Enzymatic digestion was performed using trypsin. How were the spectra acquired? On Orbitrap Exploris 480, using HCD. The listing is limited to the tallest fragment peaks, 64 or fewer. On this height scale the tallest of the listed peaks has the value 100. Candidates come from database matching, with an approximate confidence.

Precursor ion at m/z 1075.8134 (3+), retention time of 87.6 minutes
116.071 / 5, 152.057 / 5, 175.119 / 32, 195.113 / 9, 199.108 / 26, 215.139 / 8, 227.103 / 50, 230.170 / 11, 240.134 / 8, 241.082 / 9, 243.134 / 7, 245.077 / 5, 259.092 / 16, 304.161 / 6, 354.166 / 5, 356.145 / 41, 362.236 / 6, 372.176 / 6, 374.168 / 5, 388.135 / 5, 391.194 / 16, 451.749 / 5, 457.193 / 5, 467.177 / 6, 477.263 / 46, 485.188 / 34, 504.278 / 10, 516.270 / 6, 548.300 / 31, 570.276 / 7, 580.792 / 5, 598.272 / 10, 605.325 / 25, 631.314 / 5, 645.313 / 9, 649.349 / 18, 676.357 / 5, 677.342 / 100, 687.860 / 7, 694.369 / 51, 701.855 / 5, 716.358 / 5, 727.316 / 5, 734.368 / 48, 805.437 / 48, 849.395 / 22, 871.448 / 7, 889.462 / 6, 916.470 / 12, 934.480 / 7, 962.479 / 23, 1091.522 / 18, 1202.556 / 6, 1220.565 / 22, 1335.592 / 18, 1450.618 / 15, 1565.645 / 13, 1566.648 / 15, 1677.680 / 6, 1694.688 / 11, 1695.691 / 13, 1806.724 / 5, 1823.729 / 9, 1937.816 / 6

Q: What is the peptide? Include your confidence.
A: GDAEK[+304.2071]PEEELEEDDDEELDETLSER
Probability: 0.99

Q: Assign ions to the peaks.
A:
734.368 y6
805.437 b5
356.145 internal-PEE
485.188 internal-PEEE
175.119 y1
605.325 y5
962.479 y8
1220.565 y10
849.395 y7
1091.522 y9
1335.592 y11
391.194 y3
1450.618 y12
1566.648 y13 isotope
1695.691 y14 isotope
1565.645 y13
1694.688 y14
504.278 y4
598.272 internal-PEEEL
645.313 b9(2+)
1823.729 y15
1202.556 y10-H2O
372.176 internal-EEL
304.161 y2
516.270 b7(2+)
716.358 y6-H2O
354.166 internal-EEL-H2O
451.749 b6(2+)
727.316 internal-PEEELE
580.792 b8(2+)
388.135 internal-EEE
374.168 y3-NH3
701.855 b10(2+)